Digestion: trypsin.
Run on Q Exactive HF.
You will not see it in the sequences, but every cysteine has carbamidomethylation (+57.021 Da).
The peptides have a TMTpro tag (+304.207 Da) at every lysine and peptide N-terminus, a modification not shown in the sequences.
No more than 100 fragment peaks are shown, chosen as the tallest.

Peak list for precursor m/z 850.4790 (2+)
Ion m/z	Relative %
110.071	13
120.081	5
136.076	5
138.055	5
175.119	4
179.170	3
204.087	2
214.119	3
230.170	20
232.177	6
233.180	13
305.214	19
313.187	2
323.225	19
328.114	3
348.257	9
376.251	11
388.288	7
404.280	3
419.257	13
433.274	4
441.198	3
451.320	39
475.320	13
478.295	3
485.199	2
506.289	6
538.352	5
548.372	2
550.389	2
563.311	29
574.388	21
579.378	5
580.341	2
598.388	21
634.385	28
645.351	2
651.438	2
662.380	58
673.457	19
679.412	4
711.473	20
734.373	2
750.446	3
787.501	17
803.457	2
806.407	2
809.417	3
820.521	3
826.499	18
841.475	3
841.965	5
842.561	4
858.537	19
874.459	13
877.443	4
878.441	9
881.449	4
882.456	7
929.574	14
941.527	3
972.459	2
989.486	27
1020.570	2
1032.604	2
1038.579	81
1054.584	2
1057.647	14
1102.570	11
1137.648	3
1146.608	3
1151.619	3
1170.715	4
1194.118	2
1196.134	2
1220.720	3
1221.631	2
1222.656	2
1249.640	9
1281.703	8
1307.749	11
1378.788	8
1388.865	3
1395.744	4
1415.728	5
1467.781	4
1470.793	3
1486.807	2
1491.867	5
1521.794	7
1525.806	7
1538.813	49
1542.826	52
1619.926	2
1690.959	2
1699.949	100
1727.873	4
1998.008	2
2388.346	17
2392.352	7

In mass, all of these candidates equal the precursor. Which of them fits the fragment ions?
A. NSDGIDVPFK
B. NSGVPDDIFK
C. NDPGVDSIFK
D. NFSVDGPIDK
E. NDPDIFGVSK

NSGVPDDIFK, listed as B. Matched b and y ions: 7 for A, 16 for B, 8 for C, 4 for D and 5 for E.

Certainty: secure
Peak labels: prec (1699.949), y6 (1038.579), b4 (662.380), y1 (451.320), b3 (563.311), a4 (634.385), b7 (989.486), y2 (598.388), y3 (711.473), intact tag (305.214), y4 (826.499), b1 (419.257), b6 (874.459), b8 (1102.570), b9 (1249.640), y9 (1281.703), b2 (506.289), immonium F (120.081), prec-NH3++ (841.965), internal PDD (328.114), prec-H2O++ (841.475), y5 (941.527), internal PDDI (441.198), y7 (1137.648), a2 (478.295), y6-H2O (1020.570), b4-NH3 (645.351), b7-NH3 (972.459)